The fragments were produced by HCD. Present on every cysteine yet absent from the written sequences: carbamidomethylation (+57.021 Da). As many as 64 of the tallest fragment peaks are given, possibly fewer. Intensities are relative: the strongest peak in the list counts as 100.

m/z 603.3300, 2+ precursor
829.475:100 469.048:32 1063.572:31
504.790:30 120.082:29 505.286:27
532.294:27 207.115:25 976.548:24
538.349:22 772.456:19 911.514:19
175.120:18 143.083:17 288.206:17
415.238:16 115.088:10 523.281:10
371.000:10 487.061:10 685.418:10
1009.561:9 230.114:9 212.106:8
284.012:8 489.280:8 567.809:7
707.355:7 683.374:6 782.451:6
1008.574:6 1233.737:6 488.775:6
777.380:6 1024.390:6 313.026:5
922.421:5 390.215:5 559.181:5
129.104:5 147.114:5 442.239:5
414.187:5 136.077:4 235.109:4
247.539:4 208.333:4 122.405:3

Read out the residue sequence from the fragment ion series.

Precursor: m/z 603.3300; charge: 2+; neutral mass: 1204.645 Da.

The y series is read from the C-terminus and starts from water plus a proton (19.018):
y1 175.120: +156.102 = R
y2 288.206: +113.086 = L/I
y4 538.349: +250.143 = a mass that would fit H + L/I
y5 685.418: +147.069 = F
y6 772.456: +87.038 = S
y7 829.475: +57.019 = G
y8 976.548: +147.073 = F
y9 1063.572: +87.024 = S
Intact peptide (MH+) less the final y ion: 142.08 = tentatively A + A

b series, N-terminal end first, starting from the mass of a proton (1.007):
b2 143.083: +142.076 = tentatively A + A
b3 230.114: +87.031 = S

From these steps alone: [gap 142.076]SFGSF[gap 250.143]LR. Mass does not tell L from I, so L stands for either.

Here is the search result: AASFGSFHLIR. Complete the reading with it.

The gap of 142.076 is AA, calculated 142.074.
The gap of 250.143 is HL, calculated 250.143.
The whole peptide comes to 1204.635 Da, against 1204.645 measured.

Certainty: 0.99
Peaks accounted for:
115.09,a2
120.08,Imm-F
143.08,b2
175.12,y1
207.12,int(SF-CO)
212.11,b3-H2O
230.11,b3
235.11,int(SF)
288.21,y2
415.24,y7^2+
488.78,y8^2+
523.28,y9-H2O^2+
532.29,y9^2+
538.35,y4
567.81,y10^2+
685.42,y5
772.46,y6
829.48,y7
976.55,y8
1063.57,y9